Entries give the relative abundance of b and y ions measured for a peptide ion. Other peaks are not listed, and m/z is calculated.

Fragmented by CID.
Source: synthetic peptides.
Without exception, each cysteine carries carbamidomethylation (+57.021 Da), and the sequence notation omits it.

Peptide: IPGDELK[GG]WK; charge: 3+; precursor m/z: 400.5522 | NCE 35
-----
1. 688.414,20 <y4>
2. 625.319,60 <b6>
3. 575.330,160 <y3>
4. 543.783,1000 <y8²⁺>
5. 527.272,40 <b8²⁺>
6. 512.235,170 <b5>
7. 495.256,100 <y7²⁺>
8. 466.745,10 <y6²⁺>
9. 434.232,120 <b7²⁺>
10. 409.232,20 <y5²⁺>
11. 383.193,180 <b4>
12. 344.711,60 <y4²⁺>
13. 333.192,300 <y2>
14. 288.169,90 <y3²⁺>
15. 211.144,20 <b2>
16. 147.113,40 <y1>
-----

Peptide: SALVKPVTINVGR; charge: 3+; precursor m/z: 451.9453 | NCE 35
-----
1. 909.577,20 <b9>
2. 855.505,20 <y8>
3. 796.493,130 <b8>
4. 695.445,40 <b7>
5. 659.383,20 <y6>
6. 633.898,20 <y12²⁺>
7. 598.380,1000 <y11²⁺>
8. 590.358,80 <b12²⁺>
9. 561.848,50 <b11²⁺>
10. 558.336,70 <y5>
11. 541.838,360 <y10²⁺>
12. 512.313,70 <b10²⁺>
13. 492.303,200 <y9²⁺>
14. 445.252,400 <y4>
15. 428.256,30 <y8²⁺>
16. 398.750,20 <b8²⁺>
17. 371.229,100 <b4>
18. 348.226,10 <b7²⁺>
19. 331.209,80 <y3>
20. 330.195,40 <y6²⁺>
21. 279.672,90 <y5²⁺>
22. 272.160,110 <b3>
23. 232.140,100 <y2>
24. 223.130,20 <y4²⁺>
25. 159.076,110 <b2>
-----

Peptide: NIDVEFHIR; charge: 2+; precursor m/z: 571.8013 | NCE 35
-----
1. 1028.552,20 <y8>
2. 968.484,90 <b8>
3. 915.468,1000 <y7>
4. 855.400,90 <b7>
5. 800.441,260 <y6>
6. 718.341,90 <b6>
7. 701.373,460 <y5>
8. 514.780,180 <y8²⁺>
9. 458.238,430 <y7²⁺>
10. 442.230,110 <b4>
11. 428.203,10 <b7²⁺>
12. 425.262,180 <y3>
13. 400.724,40 <y6²⁺>
14. 343.161,220 <b3>
15. 288.203,60 <y2>
16. 228.134,170 <b2>
17. 175.119,50 <y1>
-----

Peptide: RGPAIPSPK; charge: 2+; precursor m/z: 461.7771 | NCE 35
-----
1. 766.446,81 <y8>
2. 709.424,54 <y7>
3. 679.389,1000 <b7>
4. 592.357,54 <b6>
5. 495.304,838 <b5>
6. 428.250,270 <y4>
7. 382.220,54 <b4>
8. 331.198,81 <y3>
9. 244.166,487 <y2>
-----

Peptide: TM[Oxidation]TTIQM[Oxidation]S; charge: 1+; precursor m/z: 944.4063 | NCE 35
-----
1. 843.359,70 <y7>
2. 839.364,965 <b7>
3. 696.323,826 <y6>
4. 692.328,512 <b6>
5. 595.276,186 <y5>
6. 564.270,279 <b5>
7. 494.228,314 <y4>
8. 451.186,81 <b4>
9. 381.144,1000 <y3>
10. 350.138,140 <b3>
-----

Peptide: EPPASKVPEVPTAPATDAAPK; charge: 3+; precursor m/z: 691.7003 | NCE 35
-----
1. 1039.542,325 <y11>
2. 1034.552,62 <b10>
3. 942.489,75 <y10>
4. 923.999,175 <y19²⁺>
5. 915.468,38 <b19²⁺>
6. 875.473,25 <y18²⁺>
7. 844.430,25 <b17²⁺>
8. 841.441,100 <y9>
9. 796.438,62 <y16²⁺>
10. 770.404,725 <y8>
11. 736.393,25 <b15²⁺>
12. 732.391,25 <y15²⁺>
13. 682.856,150 <y14²⁺>
14. 673.352,188 <y7>
15. 652.348,88 <b13²⁺>
16. 634.330,525 <y13²⁺>
17. 616.830,275 <b12²⁺>
18. 610.320,62 <b6>
19. 602.314,25 <y6>
20. 569.809,75 <y12²⁺>
21. 520.275,1000 <y11²⁺>
22. 517.779,25 <b10²⁺>
23. 501.267,12 <y5>
24. 421.224,50 <y9²⁺>
25. 386.240,137 <y4>
26. 244.166,12 <y2>
27. 227.103,25 <b2>
-----

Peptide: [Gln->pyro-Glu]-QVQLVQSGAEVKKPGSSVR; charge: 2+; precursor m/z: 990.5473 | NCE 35
-----
1. 1805.976,60 <b18>
2. 1528.844,80 <y15>
3. 1475.822,20 <b14>
4. 1429.776,230 <y14>
5. 1378.769,590 <b13>
6. 1301.717,320 <y13>
7. 1250.674,10 <b12>
8. 1214.685,240 <y12>
9. 1157.664,70 <y11>
10. 1122.579,80 <b11>
11. 1086.627,150 <y10>
12. 1023.511,30 <b10>
13. 957.584,310 <y9>
14. 935.031,60 <y18²⁺>
15. 903.491,20 <b18²⁺>
16. 894.468,70 <b9>
17. 885.497,30 <y17²⁺>
18. 858.516,320 <y8>
19. 823.431,20 <b8>
20. 821.468,70 <y16²⁺>
21. 766.925,20 <b15²⁺>
22. 766.409,80 <b7>
23. 764.926,90 <y15²⁺>
24. 730.421,440 <y7>
25. 715.392,50 <y14²⁺>
26. 679.377,30 <b6>
27. 651.362,40 <y13²⁺>
28. 607.846,10 <y12²⁺>
29. 602.326,1000 <y6>
30. 551.319,210 <b5>
31. 505.273,30 <y5>
32. 452.250,310 <b4>
33. 448.251,10 <y4>
34. 361.219,10 <y3>
35. 339.166,320 <b3>
-----

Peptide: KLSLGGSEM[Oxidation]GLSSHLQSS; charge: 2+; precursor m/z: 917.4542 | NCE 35
-----
1. 1592.722,35 <y16>
2. 1513.768,123 <b15>
3. 1505.690,35 <y15>
4. 1400.684,123 <b14>
5. 1392.606,123 <y14>
6. 1335.584,53 <y13>
7. 1278.563,53 <y12>
8. 1263.625,105 <b13>
9. 1191.531,53 <y11>
10. 1176.593,105 <b12>
11. 1089.561,211 <b11>
12. 1062.488,88 <y10>
13. 864.933,562 <b17²⁺>
14. 858.432,70 <y8>
15. 853.407,158 <y17²⁺>
16. 821.417,1000 <b16²⁺>
17. 796.865,70 <y16²⁺>
18. 772.420,105 <b8>
19. 757.388,386 <b15²⁺>
20. 745.348,193 <y7>
21. 700.846,140 <b14²⁺>
22. 696.807,35 <y14²⁺>
23. 668.296,35 <y13²⁺>
24. 658.315,105 <y6>
25. 643.377,35 <b7>
26. 639.785,53 <y12²⁺>
27. 596.269,18 <y11²⁺>
28. 571.283,105 <y5>
29. 556.345,35 <b6>
30. 499.324,35 <b5>
31. 442.302,35 <b4>
32. 434.225,35 <y4>
33. 329.218,35 <b3>
-----

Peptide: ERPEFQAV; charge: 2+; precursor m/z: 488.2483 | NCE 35
-----
1. 858.410,180 <b7>
2. 787.373,210 <b6>
3. 690.346,120 <y6>
4. 659.315,50 <b5>
5. 512.246,20 <b4>
6. 464.250,30 <y4>
7. 429.709,1000 <b7²⁺>
8. 423.727,20 <y7²⁺>
9. 394.190,80 <b6²⁺>
10. 383.204,10 <b3>
11. 317.182,30 <y3>
12. 286.151,70 <b2>
13. 189.123,110 <y2>
-----

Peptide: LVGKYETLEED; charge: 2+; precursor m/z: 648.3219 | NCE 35
-----
1. 1162.599,20 <b10>
2. 1083.484,1000 <y9>
3. 1033.556,910 <b9>
4. 1026.463,20 <y8>
5. 904.514,660 <b8>
6. 898.368,110 <y7>
7. 791.430,230 <b7>
8. 735.304,30 <y6>
9. 690.382,400 <b6>
10. 606.262,240 <y5>
11. 591.780,150 <y10²⁺>
12. 581.803,700 <b10²⁺>
13. 561.340,140 <b5>
14. 542.246,100 <y9²⁺>
15. 517.282,170 <b9²⁺>
16. 505.214,140 <y4>
17. 452.761,30 <b8²⁺>
18. 398.276,50 <b4>
19. 392.130,130 <y3>
20. 263.087,110 <y2>
21. 213.160,130 <b2>
-----